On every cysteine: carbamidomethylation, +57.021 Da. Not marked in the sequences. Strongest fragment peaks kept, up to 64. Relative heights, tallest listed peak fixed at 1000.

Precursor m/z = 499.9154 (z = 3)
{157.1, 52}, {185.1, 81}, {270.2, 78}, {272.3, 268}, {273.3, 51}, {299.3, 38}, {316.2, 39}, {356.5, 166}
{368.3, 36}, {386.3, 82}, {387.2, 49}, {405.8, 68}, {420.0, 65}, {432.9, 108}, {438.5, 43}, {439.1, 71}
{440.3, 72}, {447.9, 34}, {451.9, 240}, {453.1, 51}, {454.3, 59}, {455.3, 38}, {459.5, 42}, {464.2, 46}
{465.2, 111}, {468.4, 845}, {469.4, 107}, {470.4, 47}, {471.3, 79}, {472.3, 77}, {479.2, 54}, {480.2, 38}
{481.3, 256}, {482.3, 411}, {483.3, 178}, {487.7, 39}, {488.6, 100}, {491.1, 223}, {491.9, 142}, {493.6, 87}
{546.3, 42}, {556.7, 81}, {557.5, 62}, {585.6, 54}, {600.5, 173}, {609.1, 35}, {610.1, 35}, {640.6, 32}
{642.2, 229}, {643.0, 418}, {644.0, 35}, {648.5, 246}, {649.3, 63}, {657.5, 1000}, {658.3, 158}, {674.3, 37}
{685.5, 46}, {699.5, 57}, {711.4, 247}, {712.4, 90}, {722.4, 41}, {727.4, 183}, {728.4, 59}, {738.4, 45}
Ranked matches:
* AINSLPPMQHM[Oxidation]SR (confidence 0.80)
* AINSLPPM[Oxidation]QHMSR (confidence 0.15)
The peaks do not settle the modification site.
Fragment ions under the best match: y4 546.3 | y5 674.3 | y7(2+) 451.9 | y9(2+) 556.7 | y10(2+) 600.5 | y11(2+) 657.5 | b2 185.1 | b4 386.3 | b5-18 481.3 | b5-17 482.3 | b5-17 isotope 483.3

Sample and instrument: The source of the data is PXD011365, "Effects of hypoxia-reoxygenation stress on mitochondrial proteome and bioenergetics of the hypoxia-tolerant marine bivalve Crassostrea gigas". Species sampled: Magallana gigas. Conditions of this sample: material: gill mitochondria; extract: phosphoprotein-enriched mitochondrial proteins. Proteolysis: trypsin. Expect fragment mass errors of up to 0.5 m/z.